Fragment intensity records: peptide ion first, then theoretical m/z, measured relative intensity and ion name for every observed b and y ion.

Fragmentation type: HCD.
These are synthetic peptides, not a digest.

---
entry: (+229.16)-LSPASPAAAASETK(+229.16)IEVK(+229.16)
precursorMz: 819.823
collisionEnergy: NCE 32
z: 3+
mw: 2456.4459
mz_values: [343.254, 376.276, 430.286, 475.344, 537.868, 588.392, 598.376, 604.387, 652.913, 685.408, 696.429, 717.471, 731.948, 767.466, 802.985, 853.498, 870.998, 887.030, 924.535, 927.540, 930.546, 966.064, 992.062, 995.572, 1014.591, 1041.596, 1058.107, 1066.609, 1074.729, 1175.776, 1282.684, 1304.819, 1391.851, 1462.888, 1533.925, 1773.052]
intensity_values: [58, 38, 75, 25, 8, 33, 17, 25, 8, 38, 17, 21, 12, 17, 12, 8, 33, 62, 8, 21, 21, 8, 33, 8, 100, 25, 71, 8, 4, 8, 8, 4, 12, 8, 4, 4]
label: ["b1", "y1", "b2", "y2", "y5++", "y6++", "b4", "y3", "y7++", "b5", "y8++", "y4", "y9++", "y10++", "y11++", "b7", "b14++", "y13++", "b8", "b15++", "y14++", "y15++", "b16++", "b9", "y16++", "b17++", "y17++", "b10", "y5", "y6", "b12", "y7", "y8", "y9", "y10", "y13"]

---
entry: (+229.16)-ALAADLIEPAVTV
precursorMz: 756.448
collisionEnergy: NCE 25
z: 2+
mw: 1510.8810
mz_values: [219.134, 318.202, 486.292, 615.335, 671.393, 784.477, 897.561, 1026.603, 1194.693, 1293.762]
intensity_values: [15, 4, 35, 3, 8, 19, 33, 100, 9, 9]
label: ["y2", "y3", "y5", "y6", "b5", "b6", "b7", "b8", "b10", "b11"]

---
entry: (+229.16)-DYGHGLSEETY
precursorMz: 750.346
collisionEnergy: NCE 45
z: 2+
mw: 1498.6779
mz_values: [182.081, 283.129, 345.197, 380.185, 436.727, 508.260, 565.282, 702.341, 759.362, 872.446]
intensity_values: [22, 7, 54, 96, 5, 22, 100, 10, 12, 1]
label: ["y1", "y2", "b1", "b5++", "b6++", "b2", "b3", "b4", "b5", "b6"]

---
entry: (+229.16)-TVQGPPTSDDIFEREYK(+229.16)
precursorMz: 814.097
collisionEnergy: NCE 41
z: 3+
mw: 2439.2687
mz_values: [331.218, 376.276, 412.745, 430.286, 539.339, 550.801, 558.345, 607.343, 615.366, 664.856, 668.382, 712.419, 765.885, 824.483, 864.936, 910.520, 1055.536, 1100.594, 1112.578, 1213.678, 1227.605, 1328.705, 1530.764, 1728.864]
intensity_values: [100, 44, 4, 49, 23, 2, 46, 10, 57, 4, 17, 2, 1, 5, 1, 3, 4, 3, 2, 6, 5, 3, 1, 2]
label: ["b1", "y1", "y4++", "b2", "y2", "y6++", "b3", "y7++", "b4", "y8++", "y3", "b5", "y10++", "y4", "y12++", "b7", "y16++", "y6", "b9", "y7", "b10", "y8", "y10", "y12"]

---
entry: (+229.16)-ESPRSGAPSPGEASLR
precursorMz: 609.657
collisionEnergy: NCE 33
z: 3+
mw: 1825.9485
mz_values: [175.119, 288.203, 350.203, 359.213, 365.198, 393.719, 422.230, 446.272, 457.241, 457.748, 492.759, 506.275, 549.791, 575.315, 598.317, 626.828, 632.336, 691.349, 726.868, 729.389, 734.879, 770.384, 826.926, 913.474, 914.489, 1041.532, 1128.564]
intensity_values: [61, 5, 35, 20, 36, 10, 9, 44, 30, 36, 4, 6, 44, 3, 7, 15, 10, 100, 29, 39, 25, 50, 28, 34, 13, 4, 8]
label: ["y1", "y2", "b4++", "b1", "y7++", "b5++", "b6++", "y4", "y9++", "b7++", "y10++", "b8++", "b9++", "y5", "b10++", "b11++", "y6", "b12++", "b13++", "y7", "y15++", "b14++", "b15++", "y9", "b7", "y11", "y12"]

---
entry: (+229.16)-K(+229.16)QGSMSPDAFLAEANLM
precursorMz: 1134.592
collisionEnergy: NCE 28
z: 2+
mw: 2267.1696
mz_values: [263.142, 377.185, 448.222, 577.265, 587.428, 645.350, 648.302, 680.868, 715.487, 754.403, 761.386, 772.508, 810.945, 846.463, 910.984, 946.503, 1003.524, 1060.067, 1077.613, 1191.571, 1289.692, 1360.729, 1507.798, 1620.882, 1691.919]
intensity_values: [6, 5, 4, 2, 6, 35, 5, 22, 6, 55, 5, 2, 61, 62, 100, 68, 82, 62, 16, 5, 14, 8, 7, 5, 4]
label: ["y2", "y3", "y4", "y5", "b1", "b8++", "y6", "b9++", "b2", "b10++", "y7", "b3", "b11++", "b12++", "b13++", "b14++", "b15++", "b16++", "b6", "y11", "b8", "b9", "b10", "b11", "b12"]

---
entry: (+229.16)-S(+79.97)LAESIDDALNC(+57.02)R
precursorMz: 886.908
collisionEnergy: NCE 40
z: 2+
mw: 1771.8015
mz_values: [175.119, 335.150, 397.169, 449.193, 562.277, 581.290, 633.314, 710.332, 748.341, 863.368, 1063.484, 1192.526, 1263.563, 1376.647]
intensity_values: [39, 9, 19, 10, 5, 7, 100, 7, 37, 8, 13, 7, 11, 8]
label: ["y1", "y2", "b1", "y3", "y4", "b3", "y5", "b4", "y6", "y7", "y9", "y10", "y11", "y12"]

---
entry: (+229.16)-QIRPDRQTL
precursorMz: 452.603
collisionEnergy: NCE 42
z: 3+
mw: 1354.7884
mz_values: [132.102, 233.150, 314.211, 358.229, 361.208, 362.737, 365.198, 420.250, 443.249, 471.313, 498.301, 499.791, 517.309, 632.336, 729.389, 839.494]
intensity_values: [18, 10, 27, 100, 2, 3, 2, 92, 6, 27, 33, 4, 17, 5, 27, 3]
label: ["y1", "y2", "b3++", "b1", "y3", "b4++", "y6++", "b5++", "y7++", "b2", "b6++", "y8++", "y4", "y5", "y6", "b5"]

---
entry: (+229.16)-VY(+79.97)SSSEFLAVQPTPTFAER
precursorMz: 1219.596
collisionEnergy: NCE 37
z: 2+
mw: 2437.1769
mz_values: [175.119, 304.162, 329.239, 375.199, 522.267, 572.268, 659.300, 720.367, 746.332, 833.364, 918.468, 962.407, 1046.526, 1109.475, 1145.595, 1216.632, 1293.597, 1329.716, 1392.665]
intensity_values: [95, 10, 100, 17, 25, 38, 22, 56, 16, 12, 96, 40, 33, 42, 20, 30, 30, 13, 19]
label: ["y1", "y2", "b1", "y3", "y4", "b2", "b3", "y6", "b4", "b5", "y8", "b6", "y9", "b7", "y10", "y11", "b9", "y12", "b10"]

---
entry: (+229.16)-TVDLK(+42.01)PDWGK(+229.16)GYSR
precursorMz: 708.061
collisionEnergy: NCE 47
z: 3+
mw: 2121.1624
mz_values: [175.119, 262.151, 331.218, 425.214, 430.286, 448.761, 482.236, 541.801, 545.313, 647.841, 658.397, 828.503, 896.515, 1040.583, 1082.594, 1294.674]
intensity_values: [22, 5, 33, 3, 14, 2, 8, 14, 100, 3, 15, 6, 2, 2, 8, 5]
label: ["y1", "y2", "b1", "y3", "b2", "y6++", "y4", "y7++", "b3", "y9++", "b4", "b5", "y6", "b7", "y7", "y9"]

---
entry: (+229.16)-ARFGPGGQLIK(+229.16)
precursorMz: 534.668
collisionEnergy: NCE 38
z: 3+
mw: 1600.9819
mz_values: [229.158, 245.184, 301.207, 302.692, 331.203, 376.276, 379.729, 408.240, 436.751, 457.308, 471.303, 489.360, 500.780, 557.322, 602.444, 604.377, 613.864, 651.398, 661.398, 730.502, 787.524, 815.473, 844.545, 872.494, 941.598, 998.620, 1000.553, 1113.637, 1145.688, 1226.721]
intensity_values: [12, 3, 3, 2, 7, 100, 5, 6, 13, 4, 4, 91, 58, 42, 41, 2, 24, 3, 2, 5, 6, 3, 8, 4, 4, 3, 9, 8, 2, 5]
label: ["b2++", "y2++", "b1", "b3++", "b4++", "y1", "b5++", "b6++", "b7++", "b2", "y7++", "y2", "b8++", "b9++", "y3", "b3", "b10++", "y10++", "b4", "y4", "y5", "b6", "y6", "b7", "y7", "y8", "b8", "b9", "y9", "b10"]

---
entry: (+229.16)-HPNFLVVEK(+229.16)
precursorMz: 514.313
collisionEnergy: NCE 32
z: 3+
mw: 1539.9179
mz_values: [289.666, 302.697, 363.200, 367.229, 376.276, 419.742, 469.276, 505.318, 578.325, 604.387, 703.455, 725.393, 816.539, 838.477, 937.546, 963.608]
intensity_values: [52, 3, 100, 23, 24, 32, 6, 50, 9, 64, 40, 18, 6, 15, 6, 1]
label: ["b3++", "y3++", "b4++", "b1", "y1", "b5++", "b6++", "y2", "b3", "y3", "y4", "b4", "y5", "b5", "b6", "y6"]

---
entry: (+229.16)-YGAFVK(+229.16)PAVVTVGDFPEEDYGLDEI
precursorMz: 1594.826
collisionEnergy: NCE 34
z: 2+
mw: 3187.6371
mz_values: [393.234, 521.292, 668.361, 767.429, 846.018, 874.529, 932.043, 1005.577, 1118.625, 1124.687, 1179.505, 1183.146, 1240.659, 1326.574, 1350.702, 1391.845, 1464.757, 1490.914, 1591.961, 1691.030]
intensity_values: [14, 11, 22, 24, 21, 12, 90, 50, 12, 100, 34, 18, 48, 19, 24, 25, 21, 21, 17, 14]
label: ["b1", "b3", "b4", "b5", "b12++", "b13++", "b14++", "b15++", "b17++", "b6", "y10", "b18++", "b19++", "y11", "b21++", "b9", "b23++", "b10", "b11", "b12"]